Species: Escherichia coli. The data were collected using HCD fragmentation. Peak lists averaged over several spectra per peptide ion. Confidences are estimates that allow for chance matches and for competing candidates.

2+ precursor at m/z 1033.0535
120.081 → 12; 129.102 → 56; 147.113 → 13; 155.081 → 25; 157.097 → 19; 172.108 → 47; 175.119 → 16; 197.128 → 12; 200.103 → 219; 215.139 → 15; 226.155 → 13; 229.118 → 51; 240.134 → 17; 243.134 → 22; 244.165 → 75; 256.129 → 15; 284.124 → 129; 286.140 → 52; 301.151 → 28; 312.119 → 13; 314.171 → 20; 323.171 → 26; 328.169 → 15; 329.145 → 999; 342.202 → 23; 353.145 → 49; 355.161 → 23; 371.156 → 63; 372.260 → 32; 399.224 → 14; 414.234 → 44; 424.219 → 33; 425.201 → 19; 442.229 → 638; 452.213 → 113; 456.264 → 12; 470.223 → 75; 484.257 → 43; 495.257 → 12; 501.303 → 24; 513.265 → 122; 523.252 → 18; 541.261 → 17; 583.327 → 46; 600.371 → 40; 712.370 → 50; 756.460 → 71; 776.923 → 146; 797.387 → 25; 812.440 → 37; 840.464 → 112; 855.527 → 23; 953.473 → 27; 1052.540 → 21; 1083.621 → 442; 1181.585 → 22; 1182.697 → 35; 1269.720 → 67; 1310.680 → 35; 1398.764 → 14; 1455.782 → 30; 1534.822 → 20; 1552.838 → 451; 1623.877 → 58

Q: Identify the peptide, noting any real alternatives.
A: [+43.0058]-GVELAPGESVPMVGVVEKPK
Certainty: 99%

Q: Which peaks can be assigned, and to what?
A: 129.102 y1-H2O+, 147.113 y1+, 155.081 internal PG, 157.097 internal VG, 172.108 a2+, 197.128 internal VP, 200.103 b2+, 215.139 internal EL-CO, 226.155 y2-H2O+, 229.118 internal VE, 243.134 internal EL, 244.165 y2+, 284.124 internal PGE, 301.151 a3+, 314.171 internal ELA, 328.169 internal VPM, 329.145 b3+, 342.202 internal VEL, 355.161 internal APGE, 371.156 internal PGES, 372.260 y3+, 414.234 a4+, 424.219 b4-H2O+, 442.229 b4+, 470.223 internal PGESV, 484.257 internal PMVGV, 495.257 b5-H2O+, 501.303 y4+, 513.265 b5+, 583.327 internal PMVGVV, 600.371 y5+, 756.460 y7+, 776.923 y15++, 812.440 y16++, 855.527 y8+, 1083.621 y10+, 1182.697 y11+, 1269.720 y12+, 1398.764 y13+, 1455.782 y14+, 1534.822 y15-H2O+, 1552.838 y15+, 1623.877 y16+

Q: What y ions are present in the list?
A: y1, y2, y3, y4, y5, y7, y8, y10, y11, y12, y13, y14, y15 and y16.

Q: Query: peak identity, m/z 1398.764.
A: m/z 1398.764 is due to y13+, that is, the last 13 residues (ESVPMVGVVEKPK), charge 1+.